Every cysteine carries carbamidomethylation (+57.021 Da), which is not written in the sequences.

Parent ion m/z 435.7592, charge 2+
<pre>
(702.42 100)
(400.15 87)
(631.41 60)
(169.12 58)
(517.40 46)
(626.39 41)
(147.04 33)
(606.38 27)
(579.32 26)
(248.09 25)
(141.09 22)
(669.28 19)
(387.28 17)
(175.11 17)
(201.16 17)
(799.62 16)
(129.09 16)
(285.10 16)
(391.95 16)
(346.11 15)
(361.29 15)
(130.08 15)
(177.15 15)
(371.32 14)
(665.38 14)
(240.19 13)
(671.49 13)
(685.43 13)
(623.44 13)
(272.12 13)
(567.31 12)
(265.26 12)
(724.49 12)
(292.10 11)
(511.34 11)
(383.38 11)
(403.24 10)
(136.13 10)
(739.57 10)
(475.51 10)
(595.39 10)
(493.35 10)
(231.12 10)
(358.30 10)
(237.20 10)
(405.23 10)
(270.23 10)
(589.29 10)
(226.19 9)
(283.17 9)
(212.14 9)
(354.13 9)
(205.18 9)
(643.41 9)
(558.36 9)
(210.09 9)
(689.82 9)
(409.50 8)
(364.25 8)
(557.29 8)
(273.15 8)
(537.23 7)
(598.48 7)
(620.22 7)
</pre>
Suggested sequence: APANGVITK - 99%
Elemental formula: C38H67N11O12
Matched intensity: 51%
Bonds covered: 7 of 8
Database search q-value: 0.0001
Source protein: Dihydrolipoamide acetyltransferase component of pyruvate dehydrogenase complex (CGC20_12870, A0A3Q8IGX8)
Residues: 73-81
Fragment matches: y1-H2O 129.09; a2 141.09; y1 147.04; b2 169.12; a3 212.14; b3 240.19; y2 248.09; b4 354.13; y3 361.29; y8²⁺ 400.15; y5 517.40; b7-NH3 606.38; b7 623.44; y6 631.41; y7-NH3 685.43; y7 702.42; b8 724.49; y8 799.62

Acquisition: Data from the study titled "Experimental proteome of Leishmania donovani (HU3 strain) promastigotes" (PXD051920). The sample originates from Leishmania donovani. Deep proteome profiling of Leishmania donovani HU3 promastigotes used for proteogenomic re-annotation of the genome, including new protein-coding genes, N-terminal extensions and post-translational modifications. A single cultured sample was digested by different procedures (S-Trap or in-gel, trypsin or chymotrypsin) and analysed by LC-MS/MS; there are no experimental groups. Sample conditions: strain: HU3; material: promastigote cells; time: mid-logarithmic growth phase; medium: RPMI with 10% fetal bovine serum and hemin. Enzymatic digestion was performed using trypsin. Acquired on LTQ Orbitrap Velos. Expect fragment mass errors of up to 0.5 m/z.